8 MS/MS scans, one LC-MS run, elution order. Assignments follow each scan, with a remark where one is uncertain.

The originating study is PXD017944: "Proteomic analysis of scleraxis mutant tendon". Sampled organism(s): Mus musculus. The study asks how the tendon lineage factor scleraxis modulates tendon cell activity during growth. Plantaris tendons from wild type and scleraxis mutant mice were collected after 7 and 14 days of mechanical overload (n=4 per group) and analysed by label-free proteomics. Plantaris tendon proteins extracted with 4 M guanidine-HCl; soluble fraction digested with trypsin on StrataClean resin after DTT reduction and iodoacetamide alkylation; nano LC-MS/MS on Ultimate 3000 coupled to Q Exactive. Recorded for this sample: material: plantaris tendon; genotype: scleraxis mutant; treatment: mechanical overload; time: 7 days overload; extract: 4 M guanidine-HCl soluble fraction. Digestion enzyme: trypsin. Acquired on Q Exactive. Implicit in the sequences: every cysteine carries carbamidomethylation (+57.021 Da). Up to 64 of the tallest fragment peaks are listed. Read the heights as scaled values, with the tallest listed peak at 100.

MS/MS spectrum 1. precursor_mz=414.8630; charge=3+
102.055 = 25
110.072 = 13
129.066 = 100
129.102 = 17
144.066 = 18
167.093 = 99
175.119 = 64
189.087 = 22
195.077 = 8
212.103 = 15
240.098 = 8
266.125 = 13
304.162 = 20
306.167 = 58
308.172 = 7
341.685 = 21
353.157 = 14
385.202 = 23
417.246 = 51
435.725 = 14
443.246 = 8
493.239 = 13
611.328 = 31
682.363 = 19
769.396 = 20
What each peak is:
ion	m/z
y1	175.12
y2	304.16
y5	611.33
y5^2	306.17
int. VAH	308.17
Imm-E	102.06
Imm-H	110.07
ID: TASQDEVAHER, possible, 50%; or none of these, possible, 50%

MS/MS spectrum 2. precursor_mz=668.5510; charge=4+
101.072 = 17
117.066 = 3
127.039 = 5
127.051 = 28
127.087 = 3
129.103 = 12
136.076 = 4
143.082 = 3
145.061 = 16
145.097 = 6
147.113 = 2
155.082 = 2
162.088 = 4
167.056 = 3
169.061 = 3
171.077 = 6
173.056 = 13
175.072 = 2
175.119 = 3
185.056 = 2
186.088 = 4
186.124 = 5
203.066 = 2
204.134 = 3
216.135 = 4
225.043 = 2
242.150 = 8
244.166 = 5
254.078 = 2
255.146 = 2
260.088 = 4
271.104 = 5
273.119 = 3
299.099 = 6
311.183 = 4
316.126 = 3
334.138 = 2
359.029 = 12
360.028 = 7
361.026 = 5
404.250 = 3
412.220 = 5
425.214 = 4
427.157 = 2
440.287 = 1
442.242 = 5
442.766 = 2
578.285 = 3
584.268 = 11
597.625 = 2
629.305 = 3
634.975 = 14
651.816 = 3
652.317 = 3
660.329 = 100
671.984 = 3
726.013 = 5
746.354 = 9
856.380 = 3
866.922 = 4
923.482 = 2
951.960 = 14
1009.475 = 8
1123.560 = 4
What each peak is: none made
ID: no confident match

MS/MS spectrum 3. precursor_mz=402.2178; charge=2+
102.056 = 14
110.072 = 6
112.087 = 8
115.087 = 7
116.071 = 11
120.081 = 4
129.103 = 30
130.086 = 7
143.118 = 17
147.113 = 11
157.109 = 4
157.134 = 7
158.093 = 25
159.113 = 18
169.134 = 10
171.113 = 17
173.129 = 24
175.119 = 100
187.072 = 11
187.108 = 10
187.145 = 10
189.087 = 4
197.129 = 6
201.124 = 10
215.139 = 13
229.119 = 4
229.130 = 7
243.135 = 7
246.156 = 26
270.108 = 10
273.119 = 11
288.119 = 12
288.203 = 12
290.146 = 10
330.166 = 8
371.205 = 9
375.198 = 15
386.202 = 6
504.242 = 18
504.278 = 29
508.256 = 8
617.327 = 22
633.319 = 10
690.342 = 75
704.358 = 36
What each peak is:
ion	m/z
y1	175.12
y2	246.16
y3	375.20
y4	504.24
y5	617.33
y6	704.36
b2	187.11
y1-H2O	157.11
y1-NH3	158.09
y2-NH3	229.13
a2	159.11
int. SLE	330.17
Imm-E	102.06
Imm-R-NH3	112.09
ID: VSLEEAR, confident, 99%
Chemical formula: C33H58N10O13; Explained intensity: 43%; Bond coverage: 6 of 6; From protein: Nebulin (Neb, A0A571BF58); Protein's organism: Mus musculus

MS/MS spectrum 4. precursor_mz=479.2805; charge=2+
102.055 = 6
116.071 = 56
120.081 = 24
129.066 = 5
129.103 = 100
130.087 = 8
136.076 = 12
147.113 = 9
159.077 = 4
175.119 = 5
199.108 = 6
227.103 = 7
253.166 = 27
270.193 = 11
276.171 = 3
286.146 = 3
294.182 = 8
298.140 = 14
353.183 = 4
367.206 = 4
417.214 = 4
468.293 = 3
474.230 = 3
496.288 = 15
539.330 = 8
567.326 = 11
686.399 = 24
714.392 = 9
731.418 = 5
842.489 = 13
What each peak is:
ion	m/z
y1	116.07
b2	270.19
b4	496.29
b5	567.33
b6	714.39
b7	842.49
b2-NH3	253.17
a4	468.29
a5	539.33
a6	686.40
int. PE-CO	199.11
int. PE	227.10
int. FK	276.17
int. PEA	298.14
Imm-E	102.06
Imm-F	120.08
ID: IRPEAFKP, confident, 98%
Chemical formula: C45H72N12O11; Explained intensity: 58%; Bond coverage: 5 of 7; From protein: Angiopoietin-related protein 7 (Angptl7, Q8R1Q3); Protein's organism: Mus musculus

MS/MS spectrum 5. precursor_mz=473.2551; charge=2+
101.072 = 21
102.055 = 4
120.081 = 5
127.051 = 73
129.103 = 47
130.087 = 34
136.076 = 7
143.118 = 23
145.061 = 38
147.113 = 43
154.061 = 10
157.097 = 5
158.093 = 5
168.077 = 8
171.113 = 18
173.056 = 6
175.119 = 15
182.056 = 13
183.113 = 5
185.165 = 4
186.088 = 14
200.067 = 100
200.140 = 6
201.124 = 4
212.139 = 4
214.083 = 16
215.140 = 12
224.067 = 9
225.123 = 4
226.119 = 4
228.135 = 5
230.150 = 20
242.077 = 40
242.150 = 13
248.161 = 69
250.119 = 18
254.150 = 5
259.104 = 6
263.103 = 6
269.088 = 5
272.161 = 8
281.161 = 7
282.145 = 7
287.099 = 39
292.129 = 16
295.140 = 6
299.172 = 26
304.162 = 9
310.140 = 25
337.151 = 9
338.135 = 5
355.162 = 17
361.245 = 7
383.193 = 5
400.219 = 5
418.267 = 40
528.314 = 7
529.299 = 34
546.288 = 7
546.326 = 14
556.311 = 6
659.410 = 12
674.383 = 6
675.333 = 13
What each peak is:
ion	m/z
y1	175.12
y4	546.29
y5	675.33
b2	200.14
b4	400.22
y1-NH3	158.09
b2-NH3	183.11
b3-NH3	254.15
b4-NH3	383.19
Imm-E	102.06
ID: KAAEEELR, likely, 65%; or none of these, unlikely, 35%

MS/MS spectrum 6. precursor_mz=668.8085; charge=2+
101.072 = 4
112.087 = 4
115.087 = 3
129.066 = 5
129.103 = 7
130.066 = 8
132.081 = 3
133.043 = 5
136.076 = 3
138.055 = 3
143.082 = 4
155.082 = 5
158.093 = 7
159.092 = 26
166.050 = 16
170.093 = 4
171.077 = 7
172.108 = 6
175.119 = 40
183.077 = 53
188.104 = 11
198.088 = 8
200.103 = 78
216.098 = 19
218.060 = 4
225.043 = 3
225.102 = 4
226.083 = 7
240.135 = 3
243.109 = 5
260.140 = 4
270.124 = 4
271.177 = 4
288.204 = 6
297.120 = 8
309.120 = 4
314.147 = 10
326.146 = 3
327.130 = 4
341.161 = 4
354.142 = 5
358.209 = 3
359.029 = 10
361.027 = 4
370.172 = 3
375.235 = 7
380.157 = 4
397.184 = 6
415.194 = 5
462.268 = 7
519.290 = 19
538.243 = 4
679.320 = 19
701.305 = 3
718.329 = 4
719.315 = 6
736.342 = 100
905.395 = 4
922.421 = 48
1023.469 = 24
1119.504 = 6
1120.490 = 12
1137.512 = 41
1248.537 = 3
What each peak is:
ion	m/z
y1	175.12
y2	288.20
y3	375.24
y4	462.27
y5	519.29
y6	679.32
y7	736.34
y8	922.42
y9	1023.47
y10	1137.51
b2	200.10
b3	314.15
b4	415.19
y1-NH3	158.09
y2-NH3	271.18
y3-NH3	358.21
y7-H2O	718.33
y7-NH3	719.32
y8-NH3	905.40
y10-H2O	1119.50
y10-NH3	1120.49
y11-NH3	1248.54
b2-NH3	183.08
b3-NH3	297.12
b4-H2O	397.18
a2	172.11
int. NT-CO	188.10
int. NT-H2O	198.09
int. NT	216.10
int. GC	218.06
int. QN	243.11
Imm-Q	101.07
Imm-R-NH3	112.09
Imm-C(cam)	133.04
Imm-W	159.09
ID: AQNTWGCGSSLR, confident, 99%
Chemical formula: C54H85N19O19S; Explained intensity: 81%; Bond coverage: 10 of 11; From protein: Prelamin-A/C (Lmna, P48678); Protein's organism: Mus musculus

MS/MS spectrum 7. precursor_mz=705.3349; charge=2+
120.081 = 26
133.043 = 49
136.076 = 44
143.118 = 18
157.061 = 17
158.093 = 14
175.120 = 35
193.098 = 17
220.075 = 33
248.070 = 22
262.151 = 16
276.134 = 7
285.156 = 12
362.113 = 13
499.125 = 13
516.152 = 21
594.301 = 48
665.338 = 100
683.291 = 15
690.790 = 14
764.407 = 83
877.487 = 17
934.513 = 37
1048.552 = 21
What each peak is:
ion	m/z
y1	175.12
y2	262.15
y5	594.30
y6	665.34
y7	764.41
y8	877.49
y9	934.51
y10	1048.55
b2	248.07
b3	362.11
y1-NH3	158.09
b5-NH3	516.15
a1	133.04
a2	220.08
int. FQ	276.13
int. NGL	285.16
Imm-F	120.08
ID: CSNNGLVAGFQSR, confident, 99%
Chemical formula: C57H92N20O20S; Explained intensity: 80%; Bond coverage: 9 of 12; From protein: Dermatopontin (Dpt, Q9QZZ6); Protein's organism: Mus musculus

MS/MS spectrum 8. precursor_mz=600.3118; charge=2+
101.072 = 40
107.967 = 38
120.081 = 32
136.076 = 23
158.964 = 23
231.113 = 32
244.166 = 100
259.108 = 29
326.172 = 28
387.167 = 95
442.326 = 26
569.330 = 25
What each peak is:
ion	m/z
y2	244.17
y5	569.33
b2	259.11
b3	387.17
a2	231.11
int. PLD	326.17
Imm-Q	101.07
Imm-F	120.08
ID: (-17.03)-QFQMIPLDPK, probable, 90%
Chemical formula: C56H86N12O15S; Explained intensity: 78%; Bond coverage: 4 of 9; From protein: Thrombospondin-1 (Thbs1, Q80YQ1); Protein's organism: Mus musculus